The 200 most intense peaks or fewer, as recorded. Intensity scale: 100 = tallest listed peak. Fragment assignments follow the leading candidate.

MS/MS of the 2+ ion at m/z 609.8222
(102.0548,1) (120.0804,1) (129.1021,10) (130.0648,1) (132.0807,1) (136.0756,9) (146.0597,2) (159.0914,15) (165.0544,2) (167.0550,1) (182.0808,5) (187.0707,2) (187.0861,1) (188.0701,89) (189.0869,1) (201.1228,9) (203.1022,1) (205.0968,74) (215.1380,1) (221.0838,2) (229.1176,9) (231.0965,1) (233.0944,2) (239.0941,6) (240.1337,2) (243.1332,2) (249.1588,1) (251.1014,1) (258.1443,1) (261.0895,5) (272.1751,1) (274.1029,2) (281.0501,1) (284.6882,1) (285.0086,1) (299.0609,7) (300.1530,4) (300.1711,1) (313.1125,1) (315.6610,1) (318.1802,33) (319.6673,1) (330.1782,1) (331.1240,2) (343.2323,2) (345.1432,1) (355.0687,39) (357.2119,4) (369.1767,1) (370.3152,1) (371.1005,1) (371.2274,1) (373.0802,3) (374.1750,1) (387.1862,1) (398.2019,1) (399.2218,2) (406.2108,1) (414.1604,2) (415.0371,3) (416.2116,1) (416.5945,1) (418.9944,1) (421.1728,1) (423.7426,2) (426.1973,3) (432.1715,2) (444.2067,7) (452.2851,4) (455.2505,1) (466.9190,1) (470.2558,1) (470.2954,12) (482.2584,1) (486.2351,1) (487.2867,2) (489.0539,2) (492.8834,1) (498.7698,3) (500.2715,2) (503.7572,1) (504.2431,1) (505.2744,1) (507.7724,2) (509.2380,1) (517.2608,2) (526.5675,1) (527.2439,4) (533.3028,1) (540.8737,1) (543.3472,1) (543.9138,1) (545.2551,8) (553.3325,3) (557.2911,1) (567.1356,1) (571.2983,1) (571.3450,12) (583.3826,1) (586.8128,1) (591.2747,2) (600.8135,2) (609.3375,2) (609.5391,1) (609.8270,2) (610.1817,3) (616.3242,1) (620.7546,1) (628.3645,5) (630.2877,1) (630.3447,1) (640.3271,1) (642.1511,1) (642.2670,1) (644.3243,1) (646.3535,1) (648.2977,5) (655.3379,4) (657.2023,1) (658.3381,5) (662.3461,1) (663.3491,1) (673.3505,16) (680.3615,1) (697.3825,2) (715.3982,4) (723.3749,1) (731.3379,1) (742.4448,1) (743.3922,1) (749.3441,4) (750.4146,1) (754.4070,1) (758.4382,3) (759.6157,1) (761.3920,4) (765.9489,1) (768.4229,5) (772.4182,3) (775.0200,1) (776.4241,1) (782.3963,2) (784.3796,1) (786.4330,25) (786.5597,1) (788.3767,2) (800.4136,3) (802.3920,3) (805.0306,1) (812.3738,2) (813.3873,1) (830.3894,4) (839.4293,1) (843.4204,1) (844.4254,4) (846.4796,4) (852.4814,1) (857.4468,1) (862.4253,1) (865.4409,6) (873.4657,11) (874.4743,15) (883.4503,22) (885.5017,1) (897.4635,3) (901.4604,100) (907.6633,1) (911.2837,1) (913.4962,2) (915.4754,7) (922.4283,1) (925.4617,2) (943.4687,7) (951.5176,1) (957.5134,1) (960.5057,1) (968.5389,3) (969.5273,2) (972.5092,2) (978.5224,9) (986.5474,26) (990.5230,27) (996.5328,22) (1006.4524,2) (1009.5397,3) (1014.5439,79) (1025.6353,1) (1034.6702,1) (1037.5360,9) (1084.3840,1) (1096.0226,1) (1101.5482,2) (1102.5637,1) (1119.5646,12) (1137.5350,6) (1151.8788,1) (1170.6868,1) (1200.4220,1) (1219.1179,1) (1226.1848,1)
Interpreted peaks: b9 at 901.4604, b10 at 1014.5439, y1 at 205.0968, y2 at 318.1802, y9 at 990.5230, a10 at 986.5474, b10-H2O at 996.5328, b9-H2O at 883.4503, imm(W) at 159.0914, b5 at 571.3450, b4 at 470.2954, y10 at 1119.5646, a9 at 873.4657, a2 at 201.1228, b2 at 229.1176, b6 at 628.3645, y6 at 648.2977, y8-H2O at 844.4254, b4-H2O at 452.2851, y7 at 749.3441, internal-GEL at 300.1530, b3 at 357.2119, b7 at 715.3982, b8 at 772.4182, b5-H2O at 553.3325, b10-H2O(2+) at 498.7698, y9-H2O at 972.5092, internal-SGE at 274.1029, prec-H2O(2+) at 600.8135, internal-EL at 243.1332, internal-GE at 187.0707, b10(2+) at 507.7724, b7-H2O at 697.3825, internal-GSGE at 331.1240, y5 at 591.2747, internal-KLT at 343.2323, y10-H2O at 1101.5482, internal-EK-H2O at 240.1337, internal-EK at 258.1443, y8 at 862.4253, internal-SGEL at 387.1862, a5 at 543.3472, y1-H2O at 187.0861, y6-H2O at 630.2877, internal-EKL at 371.2274, b8-H2O at 754.4070, y7-H2O at 731.3379, y4 at 504.2431, imm(E) at 102.0548, y4-H2O at 486.2351, internal-LT at 215.1380, y2-H2O at 300.1711
Leading candidate: VEKLTGSGELW, confident
Mods: none
Share of listed intensity explained: 54%
Protein: T-cell surface glycoprotein CD4 (CD4, P01730)
Protein positions: 229-239
Protein's organism: Homo sapiens
Order taken from the database: none
Probably mixed in: MEIYQEKLY/2 at m/z 608.80, with y1 at 182.0808, b2 at 261.0895, b3 at 374.1750, y5 at 680.3615, y6 at 843.4204, b7 at 922.4283

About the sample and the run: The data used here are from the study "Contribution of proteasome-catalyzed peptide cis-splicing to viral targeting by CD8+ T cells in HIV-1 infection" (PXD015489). Sample source (organism): Homo sapiens. Peptides analyzed as is, no protease digest. MS/MS acquired on Orbitrap Fusion Lumos.